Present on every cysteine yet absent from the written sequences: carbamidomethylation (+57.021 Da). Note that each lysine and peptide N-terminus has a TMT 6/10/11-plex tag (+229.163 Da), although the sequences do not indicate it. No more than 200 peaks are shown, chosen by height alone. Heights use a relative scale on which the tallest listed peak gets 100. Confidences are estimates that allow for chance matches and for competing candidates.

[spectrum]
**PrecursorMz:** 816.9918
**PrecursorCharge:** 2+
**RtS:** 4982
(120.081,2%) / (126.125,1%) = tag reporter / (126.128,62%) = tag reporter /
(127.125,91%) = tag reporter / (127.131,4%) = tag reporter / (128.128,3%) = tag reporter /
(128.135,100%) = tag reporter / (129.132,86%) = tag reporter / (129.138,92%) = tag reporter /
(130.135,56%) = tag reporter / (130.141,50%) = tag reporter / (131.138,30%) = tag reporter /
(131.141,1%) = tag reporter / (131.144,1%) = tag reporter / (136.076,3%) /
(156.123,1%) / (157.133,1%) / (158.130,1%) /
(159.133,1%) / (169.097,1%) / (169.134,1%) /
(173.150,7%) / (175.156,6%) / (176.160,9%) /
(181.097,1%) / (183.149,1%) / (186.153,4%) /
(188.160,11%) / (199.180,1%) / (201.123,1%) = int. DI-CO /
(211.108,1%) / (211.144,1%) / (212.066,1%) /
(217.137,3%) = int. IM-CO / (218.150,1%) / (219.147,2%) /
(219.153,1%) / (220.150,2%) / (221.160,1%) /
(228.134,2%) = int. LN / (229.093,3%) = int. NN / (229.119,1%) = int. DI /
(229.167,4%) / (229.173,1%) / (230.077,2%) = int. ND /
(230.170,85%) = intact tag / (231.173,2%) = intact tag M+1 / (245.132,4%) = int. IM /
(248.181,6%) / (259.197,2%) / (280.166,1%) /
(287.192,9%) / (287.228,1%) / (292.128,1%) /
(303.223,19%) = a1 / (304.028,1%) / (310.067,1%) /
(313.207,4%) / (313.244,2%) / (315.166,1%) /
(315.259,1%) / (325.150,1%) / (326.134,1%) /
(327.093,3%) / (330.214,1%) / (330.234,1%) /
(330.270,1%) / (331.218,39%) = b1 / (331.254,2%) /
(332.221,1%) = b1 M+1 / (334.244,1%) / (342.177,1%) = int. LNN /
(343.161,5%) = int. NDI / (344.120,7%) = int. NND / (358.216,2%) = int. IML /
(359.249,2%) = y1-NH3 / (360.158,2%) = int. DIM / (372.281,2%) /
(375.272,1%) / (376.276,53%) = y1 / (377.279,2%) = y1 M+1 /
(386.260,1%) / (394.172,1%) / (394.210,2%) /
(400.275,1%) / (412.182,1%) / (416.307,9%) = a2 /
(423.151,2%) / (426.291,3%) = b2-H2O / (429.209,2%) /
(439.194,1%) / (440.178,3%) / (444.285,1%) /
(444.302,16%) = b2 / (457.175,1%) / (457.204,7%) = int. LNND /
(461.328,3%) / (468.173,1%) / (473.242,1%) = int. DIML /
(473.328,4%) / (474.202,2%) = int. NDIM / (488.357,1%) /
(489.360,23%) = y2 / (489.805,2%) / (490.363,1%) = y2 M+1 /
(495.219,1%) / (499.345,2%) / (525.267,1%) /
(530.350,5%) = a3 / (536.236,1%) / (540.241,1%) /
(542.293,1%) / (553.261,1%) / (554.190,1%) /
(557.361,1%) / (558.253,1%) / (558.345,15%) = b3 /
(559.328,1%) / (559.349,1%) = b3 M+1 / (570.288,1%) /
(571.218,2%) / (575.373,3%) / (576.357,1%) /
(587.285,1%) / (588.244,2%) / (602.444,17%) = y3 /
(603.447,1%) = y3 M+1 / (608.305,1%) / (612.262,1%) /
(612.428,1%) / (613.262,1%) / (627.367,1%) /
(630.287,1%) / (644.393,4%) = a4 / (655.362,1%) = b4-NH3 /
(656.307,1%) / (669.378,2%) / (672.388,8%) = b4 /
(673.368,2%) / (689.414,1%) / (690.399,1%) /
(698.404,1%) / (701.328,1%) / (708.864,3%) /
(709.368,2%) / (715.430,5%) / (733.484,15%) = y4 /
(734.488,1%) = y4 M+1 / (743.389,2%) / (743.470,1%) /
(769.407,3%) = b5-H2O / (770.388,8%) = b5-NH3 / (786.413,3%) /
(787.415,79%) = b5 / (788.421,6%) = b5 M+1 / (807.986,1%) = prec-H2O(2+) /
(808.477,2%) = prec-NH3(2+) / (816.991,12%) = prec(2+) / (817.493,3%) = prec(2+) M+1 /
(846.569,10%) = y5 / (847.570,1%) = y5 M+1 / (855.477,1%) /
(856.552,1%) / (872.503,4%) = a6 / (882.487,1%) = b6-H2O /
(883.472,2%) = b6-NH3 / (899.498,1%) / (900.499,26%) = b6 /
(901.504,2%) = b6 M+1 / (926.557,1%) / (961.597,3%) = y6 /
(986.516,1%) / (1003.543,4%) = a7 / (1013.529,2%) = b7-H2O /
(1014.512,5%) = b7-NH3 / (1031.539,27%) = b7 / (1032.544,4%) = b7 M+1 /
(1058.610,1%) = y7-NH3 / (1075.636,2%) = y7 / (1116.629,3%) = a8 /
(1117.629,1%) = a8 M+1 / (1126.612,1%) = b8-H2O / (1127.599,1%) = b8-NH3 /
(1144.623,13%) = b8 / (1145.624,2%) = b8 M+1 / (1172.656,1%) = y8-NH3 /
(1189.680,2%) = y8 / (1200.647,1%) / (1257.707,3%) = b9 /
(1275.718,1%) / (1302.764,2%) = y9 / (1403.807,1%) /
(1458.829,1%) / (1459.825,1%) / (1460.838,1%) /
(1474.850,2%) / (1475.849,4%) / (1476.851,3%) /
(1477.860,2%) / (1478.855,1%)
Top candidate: TLNNDIMLIK
Estimated confidence: 0.99
Not ruled out: -
Modifications: only the fixed ones; Formula: C67[13C]8H131N15[15N]2O20S; Error: +0.3 ppm; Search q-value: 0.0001; Measured neutral mass: 1631.969 Da

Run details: Derived from Mus musculus. Digestion was done with trypsin. Tandem mass spectra were obtained on Q Exactive HF.